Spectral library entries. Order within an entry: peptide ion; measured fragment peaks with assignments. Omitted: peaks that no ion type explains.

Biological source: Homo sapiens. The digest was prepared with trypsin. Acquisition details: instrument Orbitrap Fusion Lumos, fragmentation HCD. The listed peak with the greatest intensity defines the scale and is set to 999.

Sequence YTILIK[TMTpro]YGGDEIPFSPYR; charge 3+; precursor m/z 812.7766
136.076 333 imm Y
175.119 150 y1
199.180 203 int. IL-CO
227.175 138 int. IL
237.123 287 a2
247.108 424 b2-H2O
265.119 355 b2
305.215 303 intact tag
360.192 850 b3-H2O
378.203 223 b3
435.236 135 y3
491.287 165 b4
546.394 206 int. IK[TMTpro]
659.479 285 int. LIK[TMTpro]
766.389 999 y6
879.473 254 y7
916.979 487 y13++
917.481 849 y13++ M+1
973.522 221 y14++
974.023 474 y14++ M+1
1008.515 323 y8
1180.563 326 y10
1237.585 825 y11
1400.648 570 y12
1401.650 744 y12 M+1
Confidence: 0.99